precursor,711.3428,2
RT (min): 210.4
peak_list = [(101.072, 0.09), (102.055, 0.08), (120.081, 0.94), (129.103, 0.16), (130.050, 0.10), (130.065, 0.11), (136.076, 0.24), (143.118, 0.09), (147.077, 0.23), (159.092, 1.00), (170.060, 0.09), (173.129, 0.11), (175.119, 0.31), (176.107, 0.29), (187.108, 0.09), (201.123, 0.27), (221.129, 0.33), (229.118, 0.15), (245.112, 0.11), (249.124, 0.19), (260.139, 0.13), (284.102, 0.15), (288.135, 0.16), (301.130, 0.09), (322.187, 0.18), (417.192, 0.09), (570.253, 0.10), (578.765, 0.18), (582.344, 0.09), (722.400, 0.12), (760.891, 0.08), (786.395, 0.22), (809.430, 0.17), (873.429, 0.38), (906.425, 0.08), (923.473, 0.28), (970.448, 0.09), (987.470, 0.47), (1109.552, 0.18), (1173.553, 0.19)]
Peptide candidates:
1. FTWNSGM[Oxidation]FLFR 0.99
Theoretical neutral mass: 1420.6598 Da
Share of listed intensity explained: 69%
Bonds covered: 7 of 10
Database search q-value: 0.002
Order not fixed by the main ion series: F1-T2, G6-M7, F8-L9
What each peak is: immonium F 120.081, immonium W 159.092, y1+ 175.119, a2+ 221.129, b2+ 249.124, int(TW-CO) 260.139, int(TW) 288.135, int(WN) 301.130, y2+ 322.187, b3-H2O+ 417.192, y9-NH3++ 578.765, y4+ 582.344, y6-CH4SO+ 722.400, y6+ 786.395, y7-CH4SO+ 809.430, y7+ 873.429, y8-CH4SO+ 923.473, y8-NH3+ 970.448, y8+ 987.470, y9-CH4SO+ 1109.552, y9+ 1173.553

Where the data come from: Conditions of this sample: organism: Synechococcus; treatment: cyanophage infection. The digesting enzyme was trypsin. Run on Q Exactive, fragmented with HCD.